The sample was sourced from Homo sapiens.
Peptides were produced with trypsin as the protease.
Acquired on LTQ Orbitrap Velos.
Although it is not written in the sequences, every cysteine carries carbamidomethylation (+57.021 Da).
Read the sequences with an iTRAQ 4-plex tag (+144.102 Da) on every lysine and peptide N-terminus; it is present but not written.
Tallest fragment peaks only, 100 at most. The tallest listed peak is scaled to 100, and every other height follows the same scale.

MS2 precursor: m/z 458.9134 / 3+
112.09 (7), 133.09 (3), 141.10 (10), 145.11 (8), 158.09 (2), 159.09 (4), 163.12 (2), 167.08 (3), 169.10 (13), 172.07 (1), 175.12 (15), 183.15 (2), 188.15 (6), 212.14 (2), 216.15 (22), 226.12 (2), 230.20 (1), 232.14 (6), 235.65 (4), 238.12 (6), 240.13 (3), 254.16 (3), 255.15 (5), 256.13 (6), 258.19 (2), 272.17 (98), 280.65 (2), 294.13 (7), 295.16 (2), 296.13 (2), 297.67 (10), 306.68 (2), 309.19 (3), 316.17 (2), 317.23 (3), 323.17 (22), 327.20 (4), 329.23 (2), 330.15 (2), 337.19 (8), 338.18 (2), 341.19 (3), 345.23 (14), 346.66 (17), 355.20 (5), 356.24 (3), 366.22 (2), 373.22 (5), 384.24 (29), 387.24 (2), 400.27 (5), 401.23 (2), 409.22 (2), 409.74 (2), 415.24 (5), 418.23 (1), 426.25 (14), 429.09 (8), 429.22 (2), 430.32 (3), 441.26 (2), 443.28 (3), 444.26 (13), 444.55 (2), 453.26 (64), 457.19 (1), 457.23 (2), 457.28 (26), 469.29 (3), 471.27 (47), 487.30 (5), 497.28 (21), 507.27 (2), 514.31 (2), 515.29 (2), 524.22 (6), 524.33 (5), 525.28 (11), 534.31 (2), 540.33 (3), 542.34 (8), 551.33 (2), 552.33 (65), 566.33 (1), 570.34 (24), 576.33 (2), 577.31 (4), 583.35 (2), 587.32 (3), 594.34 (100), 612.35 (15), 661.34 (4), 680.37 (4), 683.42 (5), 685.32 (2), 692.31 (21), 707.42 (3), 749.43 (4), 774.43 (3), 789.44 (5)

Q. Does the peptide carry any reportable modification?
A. Reportable modification: yes; phosphorylation on T10.

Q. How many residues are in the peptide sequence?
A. 12 residues in total.

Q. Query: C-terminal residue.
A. R (arginine).

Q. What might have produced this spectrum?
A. APASVLPAAT[+79.9663]PR (0.99)

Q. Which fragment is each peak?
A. 112.09 imm R-NH3, 141.10 internal-PA-CO, 145.11 whole tag, 158.09 y1-NH3, 169.10 internal-PA, 175.12 y1, 188.15 a1, 216.15 b1, 238.12 internal-PAS-H2O, 240.13 internal-PAA, 254.16 y2-H2O, 255.15 y2-NH3, 256.13 internal-PAS, 272.17 y2, 297.67 y6-H3PO4(2+), 346.66 y6(2+), 356.24 a3, 384.24 b3, 443.28 a4, 453.26 b4-H2O, 471.27 b4, 497.28 y5-H3PO4, 524.22 y4, 542.34 a5, 552.33 b5-H2O, 570.34 b5, 594.34 y6-H3PO4, 683.42 b6, 692.31 y6, 707.42 y7-H3PO4

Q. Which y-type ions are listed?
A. y1, y2, y4 and y6.